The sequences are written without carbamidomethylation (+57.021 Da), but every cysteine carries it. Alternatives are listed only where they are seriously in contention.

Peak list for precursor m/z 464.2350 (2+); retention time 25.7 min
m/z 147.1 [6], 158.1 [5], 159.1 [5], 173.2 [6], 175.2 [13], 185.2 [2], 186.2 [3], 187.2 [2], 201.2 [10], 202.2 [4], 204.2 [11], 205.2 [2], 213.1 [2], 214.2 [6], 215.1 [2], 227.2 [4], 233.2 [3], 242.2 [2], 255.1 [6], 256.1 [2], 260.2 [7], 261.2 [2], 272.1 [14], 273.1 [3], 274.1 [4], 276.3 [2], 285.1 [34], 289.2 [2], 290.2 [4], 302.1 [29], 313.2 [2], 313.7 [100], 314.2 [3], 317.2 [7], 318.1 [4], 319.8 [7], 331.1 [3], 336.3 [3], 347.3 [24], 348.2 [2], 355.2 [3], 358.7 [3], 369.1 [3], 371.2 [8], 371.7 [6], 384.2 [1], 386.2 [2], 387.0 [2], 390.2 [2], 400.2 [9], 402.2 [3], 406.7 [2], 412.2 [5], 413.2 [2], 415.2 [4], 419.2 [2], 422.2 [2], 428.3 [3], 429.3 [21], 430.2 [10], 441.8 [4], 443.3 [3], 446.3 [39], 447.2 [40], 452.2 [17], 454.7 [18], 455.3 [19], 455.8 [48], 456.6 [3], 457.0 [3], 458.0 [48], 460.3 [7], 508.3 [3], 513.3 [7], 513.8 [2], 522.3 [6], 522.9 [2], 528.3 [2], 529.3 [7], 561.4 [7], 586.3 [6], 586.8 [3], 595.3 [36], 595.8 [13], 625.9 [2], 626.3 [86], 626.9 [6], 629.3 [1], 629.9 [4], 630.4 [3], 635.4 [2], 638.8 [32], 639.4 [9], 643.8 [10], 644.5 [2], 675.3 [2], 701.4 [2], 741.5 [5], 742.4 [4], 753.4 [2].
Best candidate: WDPEKPR, 99%
PTMs: none
Monoisotopic mass: 926.4610 Da
Precursor error: -6.0 ppm
Share of listed intensity explained: 31%
Bond coverage: 6 of 6
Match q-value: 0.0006
Organism: Prymnesium parvum
Fragment matches: y1 at 175.2, y2-NH3 at 255.1, y2 at 272.1, a2 at 274.1, b2 at 302.1, y5²⁺ at 313.7, y3 at 400.2, precursor-H2O²⁺ at 455.3, b4 at 528.3, y4 at 529.3, y5 at 626.3, y6 at 741.5

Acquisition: Derived from Prymnesium parvum. Sample conditions: strain: 12B1; material: lyophilized cell pellet; extract: tryptic peptides (urea/SDS lysate). Digestion was done with trypsin. Mass spectrometer Orbitrap Fusion, fragmentation CID. The fragment scans are low resolution (about ±0.5 m/z).